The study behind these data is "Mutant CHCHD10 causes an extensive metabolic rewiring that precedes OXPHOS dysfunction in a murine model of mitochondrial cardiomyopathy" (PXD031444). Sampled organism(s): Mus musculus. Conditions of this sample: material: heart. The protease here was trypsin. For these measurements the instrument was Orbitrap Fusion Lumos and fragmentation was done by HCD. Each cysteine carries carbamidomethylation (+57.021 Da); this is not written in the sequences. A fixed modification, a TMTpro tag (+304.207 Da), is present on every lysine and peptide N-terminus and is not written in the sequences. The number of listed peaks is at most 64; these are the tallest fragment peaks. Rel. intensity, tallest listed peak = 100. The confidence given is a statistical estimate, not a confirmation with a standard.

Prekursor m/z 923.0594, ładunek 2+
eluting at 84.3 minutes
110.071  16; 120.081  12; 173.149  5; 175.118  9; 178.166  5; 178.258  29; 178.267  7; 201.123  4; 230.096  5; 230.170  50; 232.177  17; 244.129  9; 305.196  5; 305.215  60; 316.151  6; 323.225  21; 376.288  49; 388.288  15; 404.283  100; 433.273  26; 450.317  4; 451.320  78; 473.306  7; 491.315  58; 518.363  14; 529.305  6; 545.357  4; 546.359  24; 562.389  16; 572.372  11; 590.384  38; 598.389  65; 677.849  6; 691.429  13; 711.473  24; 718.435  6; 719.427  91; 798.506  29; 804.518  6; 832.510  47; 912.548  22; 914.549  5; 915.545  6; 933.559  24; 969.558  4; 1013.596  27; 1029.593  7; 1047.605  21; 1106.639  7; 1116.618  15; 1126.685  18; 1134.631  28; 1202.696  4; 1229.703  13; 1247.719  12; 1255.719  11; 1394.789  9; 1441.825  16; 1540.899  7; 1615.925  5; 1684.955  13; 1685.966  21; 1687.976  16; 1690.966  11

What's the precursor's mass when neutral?
M = (m/z − 1.00728) × 2 = 1844.104 Da.

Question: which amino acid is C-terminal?
Lysine, i.e. K.

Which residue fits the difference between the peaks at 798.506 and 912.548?
The residue mass of asparagine (N) is 114.043, which matches the gap of 114.042.

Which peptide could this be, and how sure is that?
VSVELTNSLFK (90%)

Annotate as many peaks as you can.
imm. F at 120.081; int SL at 201.123; tag ion at 305.215; int SVE at 316.151; a1 at 376.288; b1 at 404.283; y1 at 451.320; b2-18 at 473.306; b2 at 491.315; a3 at 562.389; b3-18 at 572.372; b3 at 590.384; y2 at 598.389; a4 at 691.429; y3 at 711.473; b4 at 719.427; y4 at 798.506; a5 at 804.518; b5 at 832.510; y5 at 912.548; parent-17^2 at 914.549; b6-18 at 915.545; b6 at 933.559; y6 at 1013.596; b7-18 at 1029.593; b7 at 1047.605; a8 at 1106.639; b8-18 at 1116.618; y7 at 1126.685; b8 at 1134.631; b9-18 at 1229.703; b9 at 1247.719; y8 at 1255.719; b10 at 1394.789; y10 at 1441.825

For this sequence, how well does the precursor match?
The error is +7.5 ppm, given a calculated m/z of 923.0525.